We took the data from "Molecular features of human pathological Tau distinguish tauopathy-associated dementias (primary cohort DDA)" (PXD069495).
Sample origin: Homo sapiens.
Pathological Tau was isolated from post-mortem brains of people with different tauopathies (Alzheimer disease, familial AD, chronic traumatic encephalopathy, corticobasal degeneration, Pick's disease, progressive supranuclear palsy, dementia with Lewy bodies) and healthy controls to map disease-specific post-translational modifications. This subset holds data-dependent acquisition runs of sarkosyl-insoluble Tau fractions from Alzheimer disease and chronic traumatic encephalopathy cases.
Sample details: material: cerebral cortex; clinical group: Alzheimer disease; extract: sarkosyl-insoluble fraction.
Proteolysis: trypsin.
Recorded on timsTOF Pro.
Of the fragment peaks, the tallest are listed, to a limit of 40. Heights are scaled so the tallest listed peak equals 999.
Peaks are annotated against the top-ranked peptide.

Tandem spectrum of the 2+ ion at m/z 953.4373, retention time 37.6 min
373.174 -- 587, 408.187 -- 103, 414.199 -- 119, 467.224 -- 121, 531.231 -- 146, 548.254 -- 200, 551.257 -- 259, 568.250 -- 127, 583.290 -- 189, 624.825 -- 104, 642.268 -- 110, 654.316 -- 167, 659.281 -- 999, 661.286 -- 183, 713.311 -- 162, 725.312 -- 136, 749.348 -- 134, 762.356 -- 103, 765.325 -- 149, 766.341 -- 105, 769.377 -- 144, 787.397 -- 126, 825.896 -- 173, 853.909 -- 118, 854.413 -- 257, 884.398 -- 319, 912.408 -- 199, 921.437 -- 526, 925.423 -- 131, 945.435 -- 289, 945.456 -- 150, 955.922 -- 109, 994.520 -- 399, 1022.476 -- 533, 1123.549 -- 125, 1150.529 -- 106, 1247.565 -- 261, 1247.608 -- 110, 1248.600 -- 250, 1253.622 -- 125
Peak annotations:
551.26 y5
725.31 y6 +C(pam)
925.42 y8 +SL
1022.48 y9 +P
1150.53 y10 +Q
1247.61 y11 +P
531.23 b6
659.28 b7 +Q
884.40 b9 +PQ
467.22 b6-CH4SO
921.44 p-CH4SO++
First choice: APSAGM(ox)QPQPSLC(pam)SSAMR
P(correct): 0.85
Alternative assignments: AP(ox)SAGMQPQPSLC(pam)SSAMR - 0.05
The peaks do not settle the modification site.
Modifications: oxidation on M6 and propionamide on C13; Theoretical neutral mass: 1904.8543 Da; Explained intensity: 39%; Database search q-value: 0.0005; Protein: Calcium/calmodulin-dependent protein kinase type II subunit gamma (CAMK2G, Q13555); Location: 409-426; Measured neutral mass: 1904.860 Da; Order not shown by the fragments: A1-M6, S11-L12, S14-R18